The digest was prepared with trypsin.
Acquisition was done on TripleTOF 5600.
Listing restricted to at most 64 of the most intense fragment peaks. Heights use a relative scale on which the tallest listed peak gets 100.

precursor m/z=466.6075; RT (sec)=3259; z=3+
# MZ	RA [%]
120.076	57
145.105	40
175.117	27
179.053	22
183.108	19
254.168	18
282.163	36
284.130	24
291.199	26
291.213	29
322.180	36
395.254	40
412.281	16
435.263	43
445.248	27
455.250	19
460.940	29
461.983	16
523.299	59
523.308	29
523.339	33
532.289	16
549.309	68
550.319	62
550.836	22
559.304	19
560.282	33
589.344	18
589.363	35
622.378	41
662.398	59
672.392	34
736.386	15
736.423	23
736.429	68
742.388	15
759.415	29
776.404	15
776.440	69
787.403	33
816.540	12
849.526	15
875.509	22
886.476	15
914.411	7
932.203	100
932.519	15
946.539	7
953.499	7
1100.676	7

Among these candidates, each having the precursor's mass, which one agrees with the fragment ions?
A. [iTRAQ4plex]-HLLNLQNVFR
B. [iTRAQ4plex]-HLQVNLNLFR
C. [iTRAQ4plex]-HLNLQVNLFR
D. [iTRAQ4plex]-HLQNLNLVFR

Select B ([iTRAQ4plex]-HLQVNLNLFR). Compare the matched b and y ions: 5 for A, 11 for B, 7 for C and 5 for D.

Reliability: 0.99
Ion assignments:
175.12: y1
282.16: b1
395.25: b2
435.26: y3
460.94: precursor-NH3+++
523.31: b3
532.29: y4-NH3
549.31: y4
550.32: y9-NH3++
622.38: b4
662.40: y5
736.42: b5
759.42: y6-NH3
776.44: y6
875.51: y7
946.54: b7-NH3